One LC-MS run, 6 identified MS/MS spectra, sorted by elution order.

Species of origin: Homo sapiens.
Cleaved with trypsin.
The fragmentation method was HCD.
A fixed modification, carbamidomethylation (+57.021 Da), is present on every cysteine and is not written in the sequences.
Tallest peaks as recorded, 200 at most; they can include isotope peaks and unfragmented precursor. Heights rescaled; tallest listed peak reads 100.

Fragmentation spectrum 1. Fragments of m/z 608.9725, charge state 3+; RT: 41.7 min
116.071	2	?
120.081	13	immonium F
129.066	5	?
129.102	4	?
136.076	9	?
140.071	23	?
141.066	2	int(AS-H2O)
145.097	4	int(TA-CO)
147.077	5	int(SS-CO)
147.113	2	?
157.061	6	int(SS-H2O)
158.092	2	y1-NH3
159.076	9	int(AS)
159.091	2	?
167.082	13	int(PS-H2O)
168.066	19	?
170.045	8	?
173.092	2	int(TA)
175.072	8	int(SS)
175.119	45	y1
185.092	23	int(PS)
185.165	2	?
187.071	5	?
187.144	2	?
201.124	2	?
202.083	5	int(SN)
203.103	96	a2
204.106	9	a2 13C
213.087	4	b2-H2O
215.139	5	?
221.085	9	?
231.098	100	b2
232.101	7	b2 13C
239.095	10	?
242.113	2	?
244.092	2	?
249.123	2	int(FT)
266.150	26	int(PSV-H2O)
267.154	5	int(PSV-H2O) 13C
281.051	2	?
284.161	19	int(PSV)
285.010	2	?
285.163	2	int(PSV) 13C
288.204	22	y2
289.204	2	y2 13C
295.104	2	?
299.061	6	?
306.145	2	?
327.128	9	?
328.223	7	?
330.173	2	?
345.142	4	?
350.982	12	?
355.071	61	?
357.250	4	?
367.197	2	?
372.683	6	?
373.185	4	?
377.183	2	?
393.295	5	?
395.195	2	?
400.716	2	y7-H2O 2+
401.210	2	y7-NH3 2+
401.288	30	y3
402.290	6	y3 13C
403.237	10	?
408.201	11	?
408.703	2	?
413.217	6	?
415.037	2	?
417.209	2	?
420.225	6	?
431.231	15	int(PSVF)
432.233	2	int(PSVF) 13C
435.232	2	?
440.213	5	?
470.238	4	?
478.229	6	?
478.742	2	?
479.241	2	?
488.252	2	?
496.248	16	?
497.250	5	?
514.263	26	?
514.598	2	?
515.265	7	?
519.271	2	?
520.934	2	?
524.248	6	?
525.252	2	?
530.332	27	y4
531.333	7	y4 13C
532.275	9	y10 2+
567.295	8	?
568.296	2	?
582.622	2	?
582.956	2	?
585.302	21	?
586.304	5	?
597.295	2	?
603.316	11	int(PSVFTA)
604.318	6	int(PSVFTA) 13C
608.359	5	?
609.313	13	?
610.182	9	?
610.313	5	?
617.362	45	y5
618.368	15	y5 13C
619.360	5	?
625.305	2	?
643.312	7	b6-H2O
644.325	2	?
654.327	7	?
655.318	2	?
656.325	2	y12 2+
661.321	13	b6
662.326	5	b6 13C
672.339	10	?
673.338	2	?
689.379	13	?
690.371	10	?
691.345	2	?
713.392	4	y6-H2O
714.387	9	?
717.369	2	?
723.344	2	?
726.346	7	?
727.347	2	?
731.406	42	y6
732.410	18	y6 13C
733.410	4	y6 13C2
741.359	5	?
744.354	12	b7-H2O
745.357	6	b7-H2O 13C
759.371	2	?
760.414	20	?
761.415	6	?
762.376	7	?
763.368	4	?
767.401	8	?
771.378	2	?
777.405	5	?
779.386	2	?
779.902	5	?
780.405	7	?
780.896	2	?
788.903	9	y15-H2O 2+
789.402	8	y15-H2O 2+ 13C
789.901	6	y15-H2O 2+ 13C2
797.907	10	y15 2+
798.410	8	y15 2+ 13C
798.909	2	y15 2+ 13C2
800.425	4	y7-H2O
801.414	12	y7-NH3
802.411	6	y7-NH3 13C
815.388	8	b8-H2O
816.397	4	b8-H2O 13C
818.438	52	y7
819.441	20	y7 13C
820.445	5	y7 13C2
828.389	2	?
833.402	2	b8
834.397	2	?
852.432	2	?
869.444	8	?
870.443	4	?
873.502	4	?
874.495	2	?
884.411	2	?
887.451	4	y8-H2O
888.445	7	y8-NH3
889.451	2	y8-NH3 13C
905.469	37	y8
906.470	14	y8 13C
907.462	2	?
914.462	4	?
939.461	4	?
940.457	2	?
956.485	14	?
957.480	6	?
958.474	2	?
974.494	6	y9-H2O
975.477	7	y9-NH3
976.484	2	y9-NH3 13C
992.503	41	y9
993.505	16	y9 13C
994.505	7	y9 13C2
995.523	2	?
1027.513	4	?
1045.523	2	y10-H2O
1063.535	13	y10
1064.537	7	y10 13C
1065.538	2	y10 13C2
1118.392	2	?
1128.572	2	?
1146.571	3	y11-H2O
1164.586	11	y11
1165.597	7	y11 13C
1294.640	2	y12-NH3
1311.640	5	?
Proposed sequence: TEPSVFTASSSNSELIR
How sure: near certain, 99%

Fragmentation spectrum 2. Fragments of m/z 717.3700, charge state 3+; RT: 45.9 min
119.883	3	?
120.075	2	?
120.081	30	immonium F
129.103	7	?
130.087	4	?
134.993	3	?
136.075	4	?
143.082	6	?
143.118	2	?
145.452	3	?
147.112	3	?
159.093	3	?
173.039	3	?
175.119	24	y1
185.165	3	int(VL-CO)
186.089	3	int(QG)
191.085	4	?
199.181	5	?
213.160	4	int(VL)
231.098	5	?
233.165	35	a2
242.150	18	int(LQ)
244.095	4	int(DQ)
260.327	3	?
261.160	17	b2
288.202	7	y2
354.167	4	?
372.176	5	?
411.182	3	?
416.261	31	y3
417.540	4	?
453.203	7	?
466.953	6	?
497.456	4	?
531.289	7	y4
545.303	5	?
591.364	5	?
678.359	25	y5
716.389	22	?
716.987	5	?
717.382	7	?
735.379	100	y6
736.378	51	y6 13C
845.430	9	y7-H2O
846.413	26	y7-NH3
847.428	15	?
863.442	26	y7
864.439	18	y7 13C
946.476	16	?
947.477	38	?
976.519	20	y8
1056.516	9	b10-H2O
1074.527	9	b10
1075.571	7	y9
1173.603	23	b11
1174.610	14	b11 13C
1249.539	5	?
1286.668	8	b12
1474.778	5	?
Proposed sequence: IFTSNTHSSVVLQGFDQLR selected as M+1
How sure: very likely, 90%

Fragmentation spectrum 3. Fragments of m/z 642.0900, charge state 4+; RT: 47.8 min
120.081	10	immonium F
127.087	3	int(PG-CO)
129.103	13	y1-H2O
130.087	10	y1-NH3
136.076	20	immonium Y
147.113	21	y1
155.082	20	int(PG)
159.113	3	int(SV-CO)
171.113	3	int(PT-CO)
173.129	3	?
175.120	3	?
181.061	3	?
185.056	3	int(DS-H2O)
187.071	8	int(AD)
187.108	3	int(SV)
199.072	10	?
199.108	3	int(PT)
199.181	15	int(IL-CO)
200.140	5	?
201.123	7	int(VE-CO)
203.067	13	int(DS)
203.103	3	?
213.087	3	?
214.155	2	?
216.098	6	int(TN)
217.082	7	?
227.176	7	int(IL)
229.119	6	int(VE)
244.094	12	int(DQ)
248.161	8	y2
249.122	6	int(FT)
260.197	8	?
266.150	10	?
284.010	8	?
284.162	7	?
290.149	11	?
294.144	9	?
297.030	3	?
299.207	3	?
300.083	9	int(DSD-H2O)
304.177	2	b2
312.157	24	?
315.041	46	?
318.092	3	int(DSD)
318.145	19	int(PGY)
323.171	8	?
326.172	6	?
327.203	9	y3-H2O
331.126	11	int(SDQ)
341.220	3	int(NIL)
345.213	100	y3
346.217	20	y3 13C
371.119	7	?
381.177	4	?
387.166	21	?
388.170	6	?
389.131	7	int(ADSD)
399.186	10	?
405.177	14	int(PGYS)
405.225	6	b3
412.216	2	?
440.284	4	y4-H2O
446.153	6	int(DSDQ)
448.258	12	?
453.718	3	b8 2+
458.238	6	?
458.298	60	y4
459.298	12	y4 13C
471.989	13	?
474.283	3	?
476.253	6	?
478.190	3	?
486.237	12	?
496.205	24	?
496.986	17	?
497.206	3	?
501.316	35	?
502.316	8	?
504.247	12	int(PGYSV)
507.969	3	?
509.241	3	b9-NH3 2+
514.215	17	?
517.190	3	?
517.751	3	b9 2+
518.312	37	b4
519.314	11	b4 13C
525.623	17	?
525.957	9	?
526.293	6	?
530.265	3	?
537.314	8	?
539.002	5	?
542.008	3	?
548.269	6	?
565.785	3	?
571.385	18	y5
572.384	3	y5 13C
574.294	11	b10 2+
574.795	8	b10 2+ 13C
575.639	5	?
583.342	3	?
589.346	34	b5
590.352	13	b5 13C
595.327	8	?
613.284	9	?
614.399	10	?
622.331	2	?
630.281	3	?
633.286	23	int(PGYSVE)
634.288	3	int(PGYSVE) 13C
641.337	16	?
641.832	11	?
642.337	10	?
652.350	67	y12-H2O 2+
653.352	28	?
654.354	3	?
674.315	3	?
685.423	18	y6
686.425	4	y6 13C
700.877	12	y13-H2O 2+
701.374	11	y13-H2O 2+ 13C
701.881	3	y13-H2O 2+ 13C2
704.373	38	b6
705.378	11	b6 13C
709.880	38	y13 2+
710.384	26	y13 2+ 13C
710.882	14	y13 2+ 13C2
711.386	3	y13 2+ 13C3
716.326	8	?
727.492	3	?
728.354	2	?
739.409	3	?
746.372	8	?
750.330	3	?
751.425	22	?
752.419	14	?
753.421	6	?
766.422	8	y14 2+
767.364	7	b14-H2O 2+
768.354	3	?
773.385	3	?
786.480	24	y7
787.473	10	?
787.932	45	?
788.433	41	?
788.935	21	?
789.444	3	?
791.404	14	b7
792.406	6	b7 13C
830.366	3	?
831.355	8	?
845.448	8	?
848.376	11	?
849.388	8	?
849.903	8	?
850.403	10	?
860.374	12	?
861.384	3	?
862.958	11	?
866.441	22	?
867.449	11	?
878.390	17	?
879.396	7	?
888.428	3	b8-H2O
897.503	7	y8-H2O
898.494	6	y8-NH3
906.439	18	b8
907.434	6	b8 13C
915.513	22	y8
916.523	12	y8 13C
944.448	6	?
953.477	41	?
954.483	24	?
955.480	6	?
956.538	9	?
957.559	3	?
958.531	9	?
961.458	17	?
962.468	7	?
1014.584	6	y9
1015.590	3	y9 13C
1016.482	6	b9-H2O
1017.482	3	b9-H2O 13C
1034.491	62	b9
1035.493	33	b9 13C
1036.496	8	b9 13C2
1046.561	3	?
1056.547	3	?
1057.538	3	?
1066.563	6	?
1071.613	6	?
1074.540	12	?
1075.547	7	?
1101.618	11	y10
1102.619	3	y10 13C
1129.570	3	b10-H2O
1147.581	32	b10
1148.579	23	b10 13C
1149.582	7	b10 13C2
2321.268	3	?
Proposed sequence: RFTIADSDQLPGYSVETNILPTK
How sure: very likely, 90%

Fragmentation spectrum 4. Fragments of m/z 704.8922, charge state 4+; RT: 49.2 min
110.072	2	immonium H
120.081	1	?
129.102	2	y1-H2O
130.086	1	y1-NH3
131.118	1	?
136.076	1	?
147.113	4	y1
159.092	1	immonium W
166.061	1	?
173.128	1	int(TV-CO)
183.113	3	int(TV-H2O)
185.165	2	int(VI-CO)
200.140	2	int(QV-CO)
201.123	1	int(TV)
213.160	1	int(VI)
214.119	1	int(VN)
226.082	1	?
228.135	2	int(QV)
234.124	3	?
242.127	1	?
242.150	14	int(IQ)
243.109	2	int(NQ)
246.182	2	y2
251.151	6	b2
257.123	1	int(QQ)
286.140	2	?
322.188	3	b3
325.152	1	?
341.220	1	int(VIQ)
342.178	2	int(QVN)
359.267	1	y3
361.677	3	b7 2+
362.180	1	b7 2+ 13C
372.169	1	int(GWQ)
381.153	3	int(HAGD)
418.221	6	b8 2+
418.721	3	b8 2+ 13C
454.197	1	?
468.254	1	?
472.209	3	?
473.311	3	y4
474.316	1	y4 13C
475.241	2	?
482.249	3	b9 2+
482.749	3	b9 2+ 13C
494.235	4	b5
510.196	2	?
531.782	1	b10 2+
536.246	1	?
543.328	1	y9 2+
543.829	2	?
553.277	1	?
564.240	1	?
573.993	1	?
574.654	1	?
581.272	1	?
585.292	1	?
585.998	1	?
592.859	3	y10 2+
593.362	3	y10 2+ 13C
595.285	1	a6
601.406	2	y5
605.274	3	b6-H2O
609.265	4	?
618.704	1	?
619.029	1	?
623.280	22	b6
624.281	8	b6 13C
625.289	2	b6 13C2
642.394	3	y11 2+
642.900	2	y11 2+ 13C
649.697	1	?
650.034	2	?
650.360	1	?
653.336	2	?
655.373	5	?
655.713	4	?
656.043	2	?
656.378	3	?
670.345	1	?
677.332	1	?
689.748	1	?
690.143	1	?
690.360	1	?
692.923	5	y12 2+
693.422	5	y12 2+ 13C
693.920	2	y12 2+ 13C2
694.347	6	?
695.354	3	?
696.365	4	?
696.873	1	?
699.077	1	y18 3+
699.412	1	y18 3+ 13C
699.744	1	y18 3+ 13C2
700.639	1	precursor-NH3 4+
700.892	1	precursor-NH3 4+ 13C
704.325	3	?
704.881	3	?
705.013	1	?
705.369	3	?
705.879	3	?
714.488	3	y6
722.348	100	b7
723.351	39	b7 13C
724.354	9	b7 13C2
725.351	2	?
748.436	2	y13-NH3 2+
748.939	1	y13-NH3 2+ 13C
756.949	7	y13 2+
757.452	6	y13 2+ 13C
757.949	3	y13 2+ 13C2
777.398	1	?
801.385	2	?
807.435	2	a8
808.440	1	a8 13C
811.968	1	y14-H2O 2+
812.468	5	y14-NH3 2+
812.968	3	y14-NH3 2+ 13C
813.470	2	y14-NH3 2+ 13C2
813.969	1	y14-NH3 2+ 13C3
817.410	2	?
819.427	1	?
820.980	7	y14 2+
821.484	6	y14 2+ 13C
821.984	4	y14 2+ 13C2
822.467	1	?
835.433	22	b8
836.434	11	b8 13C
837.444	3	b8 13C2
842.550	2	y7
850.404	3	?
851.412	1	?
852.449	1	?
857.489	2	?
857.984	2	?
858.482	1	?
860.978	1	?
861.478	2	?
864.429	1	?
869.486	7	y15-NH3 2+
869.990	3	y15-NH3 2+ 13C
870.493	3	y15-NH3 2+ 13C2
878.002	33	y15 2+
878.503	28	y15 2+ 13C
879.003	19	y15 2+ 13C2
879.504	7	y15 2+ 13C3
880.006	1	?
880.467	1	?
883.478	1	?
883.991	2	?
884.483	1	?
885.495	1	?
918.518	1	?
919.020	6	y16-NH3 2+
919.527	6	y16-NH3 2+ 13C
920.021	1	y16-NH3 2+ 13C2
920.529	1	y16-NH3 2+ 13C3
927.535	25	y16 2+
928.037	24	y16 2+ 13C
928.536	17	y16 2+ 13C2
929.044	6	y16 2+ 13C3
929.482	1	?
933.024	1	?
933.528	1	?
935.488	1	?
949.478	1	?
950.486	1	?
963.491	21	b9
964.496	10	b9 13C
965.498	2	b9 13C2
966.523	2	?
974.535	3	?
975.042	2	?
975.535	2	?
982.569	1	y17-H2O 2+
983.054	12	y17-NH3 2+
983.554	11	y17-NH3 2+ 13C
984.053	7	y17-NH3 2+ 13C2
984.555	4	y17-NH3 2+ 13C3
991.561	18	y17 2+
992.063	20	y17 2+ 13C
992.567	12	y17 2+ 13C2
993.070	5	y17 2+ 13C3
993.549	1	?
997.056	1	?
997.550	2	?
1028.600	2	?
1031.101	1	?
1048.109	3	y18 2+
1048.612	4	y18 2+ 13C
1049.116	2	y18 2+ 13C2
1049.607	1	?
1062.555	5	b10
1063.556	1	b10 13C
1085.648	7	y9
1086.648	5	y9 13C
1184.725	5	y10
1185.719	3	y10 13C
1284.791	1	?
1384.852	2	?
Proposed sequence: IHAGDEVIQVNQQTVVGWQLKNLVK
How sure: near certain, 99%

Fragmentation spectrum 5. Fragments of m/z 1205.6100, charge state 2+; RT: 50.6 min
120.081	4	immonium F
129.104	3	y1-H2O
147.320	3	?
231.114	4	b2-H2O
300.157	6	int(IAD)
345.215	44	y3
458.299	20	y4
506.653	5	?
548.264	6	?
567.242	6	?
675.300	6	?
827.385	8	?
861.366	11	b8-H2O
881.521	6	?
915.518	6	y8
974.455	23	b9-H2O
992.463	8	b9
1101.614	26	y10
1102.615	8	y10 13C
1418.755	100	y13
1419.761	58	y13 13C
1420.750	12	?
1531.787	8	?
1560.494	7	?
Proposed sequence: FTIADSDQ(+0.98)LPGYSVETNILPTK
How sure: very likely, 85%
Close rivals: FTIADSDQLPGYSVETNILPTK selected as M+1 - long shot, 5%
A deamidated peptide is hard to tell from a heavier isotope of the unmodified one.

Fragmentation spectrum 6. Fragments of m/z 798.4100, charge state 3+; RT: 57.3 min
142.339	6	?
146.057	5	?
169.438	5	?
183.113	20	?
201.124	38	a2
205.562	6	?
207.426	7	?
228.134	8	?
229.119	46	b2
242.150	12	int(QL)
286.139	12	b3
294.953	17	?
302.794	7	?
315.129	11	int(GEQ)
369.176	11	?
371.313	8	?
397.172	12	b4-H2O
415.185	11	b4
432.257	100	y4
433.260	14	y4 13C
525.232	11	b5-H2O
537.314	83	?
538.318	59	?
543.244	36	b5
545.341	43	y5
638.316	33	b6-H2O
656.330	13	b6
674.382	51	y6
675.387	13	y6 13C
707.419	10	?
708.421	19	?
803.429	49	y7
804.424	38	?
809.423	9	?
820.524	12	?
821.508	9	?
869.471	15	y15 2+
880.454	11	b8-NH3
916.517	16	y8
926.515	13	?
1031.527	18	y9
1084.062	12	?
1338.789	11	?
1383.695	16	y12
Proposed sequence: IN(+0.98)GEQLLQISHQDLEELGVTR
How sure: very likely, 90%